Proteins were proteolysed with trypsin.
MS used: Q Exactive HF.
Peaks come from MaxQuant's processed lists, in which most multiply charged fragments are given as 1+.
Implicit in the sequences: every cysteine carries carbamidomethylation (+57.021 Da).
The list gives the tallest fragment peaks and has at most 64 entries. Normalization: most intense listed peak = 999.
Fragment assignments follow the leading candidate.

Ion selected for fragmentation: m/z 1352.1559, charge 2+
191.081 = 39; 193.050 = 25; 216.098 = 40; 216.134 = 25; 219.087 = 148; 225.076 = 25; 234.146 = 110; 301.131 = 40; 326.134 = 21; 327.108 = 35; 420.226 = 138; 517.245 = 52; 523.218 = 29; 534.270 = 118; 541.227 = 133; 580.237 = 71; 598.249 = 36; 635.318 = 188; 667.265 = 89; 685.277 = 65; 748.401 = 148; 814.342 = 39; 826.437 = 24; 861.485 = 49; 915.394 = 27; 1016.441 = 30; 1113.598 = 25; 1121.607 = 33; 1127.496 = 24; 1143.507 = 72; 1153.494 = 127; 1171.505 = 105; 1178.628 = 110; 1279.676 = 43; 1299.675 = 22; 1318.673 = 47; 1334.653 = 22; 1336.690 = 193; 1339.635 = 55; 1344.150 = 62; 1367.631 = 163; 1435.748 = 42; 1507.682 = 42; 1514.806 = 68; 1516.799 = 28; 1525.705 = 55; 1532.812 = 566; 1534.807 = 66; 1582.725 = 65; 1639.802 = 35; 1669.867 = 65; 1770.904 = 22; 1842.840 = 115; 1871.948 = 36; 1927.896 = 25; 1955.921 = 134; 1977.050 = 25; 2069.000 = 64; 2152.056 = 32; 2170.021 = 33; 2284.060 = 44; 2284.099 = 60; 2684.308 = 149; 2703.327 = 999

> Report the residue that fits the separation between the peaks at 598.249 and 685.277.
A gap of 87.028 fits serine (S), residue mass 87.032.

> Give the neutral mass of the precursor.
Subtract 1.00728 from the m/z and multiply the result by 2: 2702.297 Da.

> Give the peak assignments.
234.146 = y2 +SK, 420.226 = y3 +W, 534.270 = y4 +N, 635.318 = y5 +T, 748.401 = y6 +L, 861.485 = y7 +I, 1121.607 = y9 +PY, 1178.628 = y10 +G, 1279.676 = y11 +T, 1336.690 = y12 +G, 1435.748 = y13 +V, 1532.812 = y14 +P, 1669.867 = y15 +H, 1770.904 = y16 +T, 1871.948 = y17 +T, 326.134 = b3 +(pyro)-QDV, 541.227 = b5 +NT, 598.249 = b6 +G, 685.277 = b7 +S, 1171.505 = b11, 1367.631 = b13 +PV, 1525.705 = b15 +GT, 1582.725 = b16 +G, 1842.840 = b18 +PY, 1955.921 = b19 +I, 2069.000 = b20 +L, 2170.021 = b21 +T, 2284.099 = b22 +N, 216.134 = y2-H2O, 517.245 = y4-NH3, 1318.673 = y12-H2O, 1514.806 = y14-H2O, 826.437 = y15-H2O++, 523.218 = b5-H2O, 580.237 = b6-H2O, 667.265 = b7-H2O, 814.342 = b8-H2O, 915.394 = b9-H2O, 1016.441 = b10-H2O, 1153.494 = b11-H2O, 1507.682 = b15-H2O, 2152.056 = b21-H2O, 1143.507 = a11, 1339.635 = a13, 2703.327 = prec, 216.098 = internal NT, 301.131 = internal NW

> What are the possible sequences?
(pyro)-QDVNTGSFTTHPVGTGPYILTNWSK (confidence 0.99)